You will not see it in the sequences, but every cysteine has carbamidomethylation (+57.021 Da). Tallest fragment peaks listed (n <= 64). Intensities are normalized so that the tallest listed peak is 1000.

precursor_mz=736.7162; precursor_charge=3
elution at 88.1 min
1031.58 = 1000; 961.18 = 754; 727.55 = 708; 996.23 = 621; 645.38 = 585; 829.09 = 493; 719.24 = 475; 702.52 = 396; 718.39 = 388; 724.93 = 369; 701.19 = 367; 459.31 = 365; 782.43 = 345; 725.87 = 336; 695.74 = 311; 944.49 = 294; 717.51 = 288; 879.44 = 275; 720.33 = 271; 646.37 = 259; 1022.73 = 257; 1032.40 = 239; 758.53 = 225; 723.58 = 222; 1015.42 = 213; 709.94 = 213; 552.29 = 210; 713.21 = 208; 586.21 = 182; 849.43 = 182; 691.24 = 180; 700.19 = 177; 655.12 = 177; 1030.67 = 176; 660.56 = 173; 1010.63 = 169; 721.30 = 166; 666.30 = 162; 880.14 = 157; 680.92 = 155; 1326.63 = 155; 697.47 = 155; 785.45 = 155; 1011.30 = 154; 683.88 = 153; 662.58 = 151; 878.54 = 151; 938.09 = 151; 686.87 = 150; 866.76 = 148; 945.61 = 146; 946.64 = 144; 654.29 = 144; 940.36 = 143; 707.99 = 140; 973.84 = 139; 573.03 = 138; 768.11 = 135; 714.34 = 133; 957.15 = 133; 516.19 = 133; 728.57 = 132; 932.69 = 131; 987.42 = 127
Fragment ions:
  459.31 y4
  645.38 y5
  758.53 y6
  944.49 y7
  1015.42 y8
  573.03 y9++
  701.19 y12++
  829.09 y15++
  879.44 y16++
  961.18 y17++
  1010.63 y18++
  552.29 b5
  782.43 b15++
  996.23 b18++
  1031.58 b19++
  1022.73 b19-H2O++
  646.37 y5 isotope
  945.61 y7 isotope
Peptide call: STVYTPASTGVEAWIWQLAK (99%)
Theoretical neutral mass: 2207.1263 Da; Mass error: +0.2 ppm; Order not shown by the fragments: S1-T2, P6-S8, T9-V11, Q17-L18

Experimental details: The digest was prepared with trypsin. Ion dissociation was performed by CID. Expect fragment mass errors of up to 0.5 m/z.